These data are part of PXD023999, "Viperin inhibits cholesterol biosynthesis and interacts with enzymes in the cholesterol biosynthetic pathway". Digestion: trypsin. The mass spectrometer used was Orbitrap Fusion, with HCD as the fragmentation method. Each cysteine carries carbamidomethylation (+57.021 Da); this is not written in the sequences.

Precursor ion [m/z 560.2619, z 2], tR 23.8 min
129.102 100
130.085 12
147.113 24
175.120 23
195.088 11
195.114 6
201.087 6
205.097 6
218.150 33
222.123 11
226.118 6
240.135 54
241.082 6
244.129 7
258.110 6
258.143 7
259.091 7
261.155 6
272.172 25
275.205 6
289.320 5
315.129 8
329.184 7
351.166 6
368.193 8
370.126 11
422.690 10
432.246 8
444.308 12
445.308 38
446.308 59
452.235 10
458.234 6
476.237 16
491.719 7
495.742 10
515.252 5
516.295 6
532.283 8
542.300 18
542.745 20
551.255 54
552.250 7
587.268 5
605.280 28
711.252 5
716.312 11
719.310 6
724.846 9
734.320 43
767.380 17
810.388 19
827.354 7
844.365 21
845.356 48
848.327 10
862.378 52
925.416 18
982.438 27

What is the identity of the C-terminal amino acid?
K = lysine.

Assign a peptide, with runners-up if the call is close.
EKQEEEEAK 99%

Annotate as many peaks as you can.
129.102	y1-18
130.085	y1-17
147.113	y1
201.087	internal EA
218.150	y2
240.135	b2-18
241.082	internal EE-18
258.110	internal QE
258.143	b2
259.091	internal EE
329.184	y3-18
368.193	b3-18
422.690	y7-18(2+)
476.237	y4
495.742	y8(2+)
515.252	b4
551.255	parent-18(2+)
587.268	y5-18
605.280	y5
716.312	y6-18
734.320	y6
844.365	y7-18
845.356	y7-17
862.378	y7

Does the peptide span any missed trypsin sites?
1, on the C-terminal side of K2.

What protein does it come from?
E3 ubiquitin-protein ligase HUWE1 (HUWE1, Q7Z6Z7), residues 1412 to 1420.

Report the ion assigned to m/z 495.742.
The identity of the m/z 495.742 peak is y8(2+): the last 8 residues (KQEEEEAK), charge 2+.

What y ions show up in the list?
y1, y2, y4, y5, y6, y7 and y8.